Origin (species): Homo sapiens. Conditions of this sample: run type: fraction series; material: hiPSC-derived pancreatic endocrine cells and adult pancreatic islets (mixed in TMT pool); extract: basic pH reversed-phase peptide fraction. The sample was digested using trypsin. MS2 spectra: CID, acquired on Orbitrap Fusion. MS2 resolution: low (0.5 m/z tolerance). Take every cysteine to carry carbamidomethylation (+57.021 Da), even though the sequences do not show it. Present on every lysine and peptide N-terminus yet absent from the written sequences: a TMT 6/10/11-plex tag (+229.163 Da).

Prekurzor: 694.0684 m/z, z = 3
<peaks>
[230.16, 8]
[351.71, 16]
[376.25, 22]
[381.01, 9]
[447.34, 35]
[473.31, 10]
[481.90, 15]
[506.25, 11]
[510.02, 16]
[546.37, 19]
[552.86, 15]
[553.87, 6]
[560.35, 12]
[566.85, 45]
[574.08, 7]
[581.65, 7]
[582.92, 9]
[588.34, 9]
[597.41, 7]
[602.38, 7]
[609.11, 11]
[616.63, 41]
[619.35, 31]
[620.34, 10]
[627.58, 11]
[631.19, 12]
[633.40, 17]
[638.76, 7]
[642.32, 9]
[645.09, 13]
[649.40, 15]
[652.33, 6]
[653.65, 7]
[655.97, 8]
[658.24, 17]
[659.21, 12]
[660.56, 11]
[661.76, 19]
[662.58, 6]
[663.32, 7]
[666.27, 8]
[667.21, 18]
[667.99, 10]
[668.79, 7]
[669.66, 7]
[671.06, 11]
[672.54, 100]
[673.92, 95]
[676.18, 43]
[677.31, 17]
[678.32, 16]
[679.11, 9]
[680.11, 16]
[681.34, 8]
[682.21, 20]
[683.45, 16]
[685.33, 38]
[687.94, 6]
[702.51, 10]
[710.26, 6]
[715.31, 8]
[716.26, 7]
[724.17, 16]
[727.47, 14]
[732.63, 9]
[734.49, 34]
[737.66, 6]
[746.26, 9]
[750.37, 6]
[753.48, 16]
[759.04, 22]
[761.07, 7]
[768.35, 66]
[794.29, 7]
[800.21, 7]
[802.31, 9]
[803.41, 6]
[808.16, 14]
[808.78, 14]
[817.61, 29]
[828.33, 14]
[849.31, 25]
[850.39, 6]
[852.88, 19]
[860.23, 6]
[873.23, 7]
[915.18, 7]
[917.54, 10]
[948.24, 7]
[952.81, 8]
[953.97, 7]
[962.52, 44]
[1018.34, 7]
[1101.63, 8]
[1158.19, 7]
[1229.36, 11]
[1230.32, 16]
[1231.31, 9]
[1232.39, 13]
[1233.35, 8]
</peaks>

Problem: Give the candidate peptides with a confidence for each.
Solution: KDMEGLVDTSVAK
Est. probability: 99%

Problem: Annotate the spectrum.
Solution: b(2) 2+ = 351.71, y(1) = 376.25, y(2) = 447.34, b(4) 2+ = 481.90, y(3) = 546.37, b(6) 2+ = 566.85, b(7) 2+ = 616.63, y(4) = 633.40, b(8) 2+ = 673.92, b(2) = 702.51, y(5) = 734.49, b(10)-H2O 2+ = 759.04, b(10) 2+ = 768.35, b(11) 2+ = 817.61, b(12) 2+ = 852.88, b(4) = 962.52, y(9)-NH3 = 1101.63

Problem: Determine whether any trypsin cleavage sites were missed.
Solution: Missed sites: 1, after K1.

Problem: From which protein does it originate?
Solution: Tuberin (TSC2, P49815), residues 1689 to 1701.